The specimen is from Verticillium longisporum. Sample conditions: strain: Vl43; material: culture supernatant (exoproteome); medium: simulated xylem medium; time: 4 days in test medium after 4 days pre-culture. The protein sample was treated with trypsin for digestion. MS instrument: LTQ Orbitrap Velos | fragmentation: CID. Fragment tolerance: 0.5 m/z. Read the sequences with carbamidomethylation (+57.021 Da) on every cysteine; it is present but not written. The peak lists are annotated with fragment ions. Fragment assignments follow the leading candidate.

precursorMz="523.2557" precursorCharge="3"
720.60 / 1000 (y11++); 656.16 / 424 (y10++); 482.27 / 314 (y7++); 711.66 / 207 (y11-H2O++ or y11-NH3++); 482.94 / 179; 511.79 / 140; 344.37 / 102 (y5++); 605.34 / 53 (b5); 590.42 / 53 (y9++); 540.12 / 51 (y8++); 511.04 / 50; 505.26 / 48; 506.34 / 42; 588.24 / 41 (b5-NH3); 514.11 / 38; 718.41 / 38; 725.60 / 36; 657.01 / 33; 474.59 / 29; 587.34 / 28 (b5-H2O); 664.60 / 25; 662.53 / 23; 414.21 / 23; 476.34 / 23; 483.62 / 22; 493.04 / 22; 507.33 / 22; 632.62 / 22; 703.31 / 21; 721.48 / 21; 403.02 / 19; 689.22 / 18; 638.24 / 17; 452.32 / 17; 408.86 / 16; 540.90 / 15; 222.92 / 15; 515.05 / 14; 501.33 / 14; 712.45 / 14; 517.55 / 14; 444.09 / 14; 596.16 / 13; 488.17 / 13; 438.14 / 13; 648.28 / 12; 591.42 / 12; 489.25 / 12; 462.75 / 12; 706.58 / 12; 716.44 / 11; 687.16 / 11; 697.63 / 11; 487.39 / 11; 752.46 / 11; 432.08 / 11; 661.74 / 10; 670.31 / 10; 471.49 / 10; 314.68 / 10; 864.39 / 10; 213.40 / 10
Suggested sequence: KQ(deam)MTDFENELRR
Chance of being right: 85%
Modified residues: deamidation on Q2
Formula: C65H106N20O23S
Error: -0.5 ppm
Matched intensity: 64%
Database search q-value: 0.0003
Observed mass: 1566.745 Da